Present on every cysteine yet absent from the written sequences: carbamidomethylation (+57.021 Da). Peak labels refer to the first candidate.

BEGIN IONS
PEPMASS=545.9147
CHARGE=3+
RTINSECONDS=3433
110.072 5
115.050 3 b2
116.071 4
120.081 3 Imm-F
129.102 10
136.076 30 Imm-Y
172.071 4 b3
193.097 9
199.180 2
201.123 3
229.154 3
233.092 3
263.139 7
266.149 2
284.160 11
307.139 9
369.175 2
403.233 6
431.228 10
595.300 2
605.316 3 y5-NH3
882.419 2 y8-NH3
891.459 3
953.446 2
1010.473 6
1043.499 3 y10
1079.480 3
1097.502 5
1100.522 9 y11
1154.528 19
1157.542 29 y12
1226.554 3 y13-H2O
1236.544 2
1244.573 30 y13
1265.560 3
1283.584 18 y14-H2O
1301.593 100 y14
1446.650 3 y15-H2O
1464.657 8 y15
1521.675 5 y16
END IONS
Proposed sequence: GGGYGSGGGSGGYGSRRF
Reliability: fairly confident
Modified residues: none
Calculated monoisotopic mass: 1634.7186 Da
Precursor neutral mass: 1634.722 Da

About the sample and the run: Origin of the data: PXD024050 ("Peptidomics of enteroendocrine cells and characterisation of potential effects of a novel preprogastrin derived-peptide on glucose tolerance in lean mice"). Material from Mus musculus was analysed. Peptides analyzed as is, no protease digest. Spectrometer: Q Exactive.